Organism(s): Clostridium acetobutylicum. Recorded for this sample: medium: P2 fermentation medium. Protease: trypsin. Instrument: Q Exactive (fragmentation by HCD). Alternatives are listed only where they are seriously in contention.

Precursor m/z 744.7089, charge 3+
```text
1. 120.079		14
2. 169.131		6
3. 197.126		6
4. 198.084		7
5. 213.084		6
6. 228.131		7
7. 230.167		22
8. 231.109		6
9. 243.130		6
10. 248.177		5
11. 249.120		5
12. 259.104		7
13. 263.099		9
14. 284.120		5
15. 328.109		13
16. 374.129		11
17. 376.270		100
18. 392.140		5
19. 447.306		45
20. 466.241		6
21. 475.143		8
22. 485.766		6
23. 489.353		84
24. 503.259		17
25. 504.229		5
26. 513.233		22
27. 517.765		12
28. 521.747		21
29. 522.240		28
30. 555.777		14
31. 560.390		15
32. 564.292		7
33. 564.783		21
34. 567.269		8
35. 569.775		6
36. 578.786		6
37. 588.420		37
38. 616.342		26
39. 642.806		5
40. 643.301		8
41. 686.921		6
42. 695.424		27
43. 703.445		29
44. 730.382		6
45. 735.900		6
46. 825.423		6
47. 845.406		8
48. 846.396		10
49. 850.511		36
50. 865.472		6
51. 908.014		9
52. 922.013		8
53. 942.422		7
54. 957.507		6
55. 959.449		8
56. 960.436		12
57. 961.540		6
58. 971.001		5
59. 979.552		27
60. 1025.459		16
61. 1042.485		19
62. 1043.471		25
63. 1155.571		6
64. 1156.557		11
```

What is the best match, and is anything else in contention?
[TMT6plex]-GSEINDNT[Phospho]IEFDVLK[TMT6plex]
Match probability: 99%

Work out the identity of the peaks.
120.079 (immonium F); 228.131 (internal IN); 230.167 (cleaved tag); 243.130 (internal EI); 263.099 (internal FD); 374.129 (internal EFD-H2O); 376.270 (y1); 392.140 (internal EFD); 489.353 (y2); 503.259 (b3); 588.420 (y3); 616.342 (b4); 703.445 (y4); 730.382 (b5); 845.406 (b6); 850.511 (y5); 942.422 (b7-NH3); 959.449 (b7); 961.540 (y6-H2O); 979.552 (y6); 1042.485 (b8-H3PO4); 1155.571 (b9-H3PO4)

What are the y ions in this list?
y1, y2, y3, y4, y5 and y6.

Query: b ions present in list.
b3, b4, b5, b6 and b7.

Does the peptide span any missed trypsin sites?
No, none.

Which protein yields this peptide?
UPF0297 protein CA_C1679 (CA_C1679, Q97IG2), residues 2 to 16.